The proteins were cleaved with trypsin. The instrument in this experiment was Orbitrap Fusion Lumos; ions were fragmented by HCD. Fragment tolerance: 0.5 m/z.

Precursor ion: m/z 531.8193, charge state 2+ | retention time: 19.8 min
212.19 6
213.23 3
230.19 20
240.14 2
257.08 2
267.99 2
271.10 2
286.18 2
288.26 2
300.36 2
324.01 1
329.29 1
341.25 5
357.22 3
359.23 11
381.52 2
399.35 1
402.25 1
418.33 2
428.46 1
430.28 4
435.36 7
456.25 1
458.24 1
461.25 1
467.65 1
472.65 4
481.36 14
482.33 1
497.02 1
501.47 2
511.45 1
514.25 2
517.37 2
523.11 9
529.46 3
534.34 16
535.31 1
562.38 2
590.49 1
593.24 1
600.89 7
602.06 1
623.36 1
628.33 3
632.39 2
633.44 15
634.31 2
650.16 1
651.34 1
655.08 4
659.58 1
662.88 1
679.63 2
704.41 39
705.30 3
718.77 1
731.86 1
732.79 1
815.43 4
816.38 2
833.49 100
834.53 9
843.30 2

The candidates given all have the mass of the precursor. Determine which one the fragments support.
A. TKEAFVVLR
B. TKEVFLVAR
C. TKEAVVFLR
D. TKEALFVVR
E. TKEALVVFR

TKEAVVFLR, candidate C. Matching b and y ions: 8 for A, 7 for B, 13 for C, 7 for D and 7 for E.

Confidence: 0.99
Annotated peaks:
  212.19 b_2-H2O+
  230.19 b_2+
  341.25 b_3-H2O+
  359.23 b_3+
  430.28 b_4+
  435.36 y_3+
  481.36 y_8++
  523.11 parent-H2O++
  529.46 b_5+
  534.34 y_4+
  535.31 y_4+ M+1
  628.33 b_6+
  633.44 y_5+
  634.31 y_5+ M+1
  704.41 y_6+
  705.30 y_6+ M+1
  815.43 y_7-H2O+
  816.38 y_7-H2O+ M+1
  833.49 y_7+
  834.53 y_7+ M+1